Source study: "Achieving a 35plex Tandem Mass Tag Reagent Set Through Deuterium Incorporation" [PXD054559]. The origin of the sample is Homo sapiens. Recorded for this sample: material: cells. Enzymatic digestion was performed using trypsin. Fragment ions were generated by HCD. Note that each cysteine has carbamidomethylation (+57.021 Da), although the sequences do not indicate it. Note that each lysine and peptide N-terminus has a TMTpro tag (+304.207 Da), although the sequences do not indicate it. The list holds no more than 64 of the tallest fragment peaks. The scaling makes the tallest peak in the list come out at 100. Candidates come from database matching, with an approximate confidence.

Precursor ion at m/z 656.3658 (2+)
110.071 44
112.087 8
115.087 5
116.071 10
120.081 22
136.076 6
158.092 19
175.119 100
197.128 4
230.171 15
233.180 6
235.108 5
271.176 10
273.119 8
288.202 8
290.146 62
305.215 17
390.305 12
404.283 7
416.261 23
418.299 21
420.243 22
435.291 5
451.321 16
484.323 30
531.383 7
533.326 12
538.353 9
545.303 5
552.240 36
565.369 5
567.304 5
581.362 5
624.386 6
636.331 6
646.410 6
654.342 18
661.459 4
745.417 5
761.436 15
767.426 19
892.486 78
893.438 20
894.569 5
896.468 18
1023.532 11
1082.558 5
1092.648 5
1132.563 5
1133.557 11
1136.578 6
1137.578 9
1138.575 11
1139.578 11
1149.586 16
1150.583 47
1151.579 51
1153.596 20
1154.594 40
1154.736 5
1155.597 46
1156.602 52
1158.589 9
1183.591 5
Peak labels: 175.12 (y1); 288.20 (y2); 416.26 (y3); 545.30 (y4); 745.42 (y6); 892.49 (y7); 420.24 (b1); 567.30 (b2); 654.34 (b3); 767.43 (b4); 896.47 (b5); 158.09 (y1-NH3); 271.18 (y2-NH3); 636.33 (b3-H2O); 112.09 (Imm-R-NH3); 120.08 (Imm-F); 305.22 (whole tag)
Candidate: DFSLEQLR 99%
Mods: only the fixed ones
Chemical formula: C52[13C]7H95N13[15N]2O18
Calculated monoisotopic mass: 1310.7155 Da
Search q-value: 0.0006
From protein: Membrane-associated progesterone receptor component 2 (PGRMC2, O15173)
Location: 102-109
Protein's organism: Homo sapiens
Precursor neutral mass: 1310.717 Da
Stretches of unproven order: none
Another precursor seems to contribute: DLIDFDDR (2+, m/z 656.84): 290.15 (y2); 533.33 (b2); 552.24 (y4); 646.41 (b3); 761.44 (b4); 893.44 (y7); 1023.53 (b6)